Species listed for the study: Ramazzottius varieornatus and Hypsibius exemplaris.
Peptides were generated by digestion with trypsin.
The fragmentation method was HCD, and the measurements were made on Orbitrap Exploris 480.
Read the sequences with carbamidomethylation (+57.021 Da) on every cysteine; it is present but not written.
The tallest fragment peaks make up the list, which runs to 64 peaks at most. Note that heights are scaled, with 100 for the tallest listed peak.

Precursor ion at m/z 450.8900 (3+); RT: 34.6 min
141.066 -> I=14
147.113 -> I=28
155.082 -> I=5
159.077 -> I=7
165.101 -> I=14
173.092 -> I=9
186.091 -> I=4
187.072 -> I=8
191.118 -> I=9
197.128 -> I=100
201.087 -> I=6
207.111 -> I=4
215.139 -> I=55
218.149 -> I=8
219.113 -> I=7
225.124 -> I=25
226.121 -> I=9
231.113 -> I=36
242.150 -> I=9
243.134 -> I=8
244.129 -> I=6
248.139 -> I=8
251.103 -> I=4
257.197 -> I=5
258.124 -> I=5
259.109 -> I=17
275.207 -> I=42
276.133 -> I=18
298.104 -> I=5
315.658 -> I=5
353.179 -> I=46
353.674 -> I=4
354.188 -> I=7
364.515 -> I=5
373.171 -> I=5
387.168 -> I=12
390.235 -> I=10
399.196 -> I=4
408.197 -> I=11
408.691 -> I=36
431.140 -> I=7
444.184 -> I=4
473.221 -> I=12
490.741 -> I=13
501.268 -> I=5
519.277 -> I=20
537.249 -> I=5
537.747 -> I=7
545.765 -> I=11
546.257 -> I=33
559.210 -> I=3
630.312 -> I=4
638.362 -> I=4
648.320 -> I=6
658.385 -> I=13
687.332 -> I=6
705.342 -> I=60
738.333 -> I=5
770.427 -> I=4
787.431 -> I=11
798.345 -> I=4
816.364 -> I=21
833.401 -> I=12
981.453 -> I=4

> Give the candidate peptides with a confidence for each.
ELQFQGEEDKK
Chance of being right: 0.99

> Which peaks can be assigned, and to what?
mz,ion
147.11,y1
275.21,y2
390.24,y3
519.28,y4
648.32,y5
705.34,y6
833.40,y7
490.74,y8++
243.13,b2
257.20,y2-H2O
501.27,y4-H2O
630.31,y5-H2O
315.66,y5-H2O++
687.33,y6-H2O
408.20,y7-H2O++
408.69,y7-NH3++
545.77,y9-H2O++
546.26,y9-NH3++
225.12,b2-H2O
215.14,a2
159.08,internal GE-CO
187.07,internal GE
242.15,internal LQ
244.13,internal DK
248.14,internal QF-CO
276.13,internal QF
373.17,internal EDK
431.14,internal GEED

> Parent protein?
Myosin heavy chain (RvY_17692, A0A1D1W301, Ramazzottius varieornatus), residues 1856 to 1866 (shared; other genes: 1).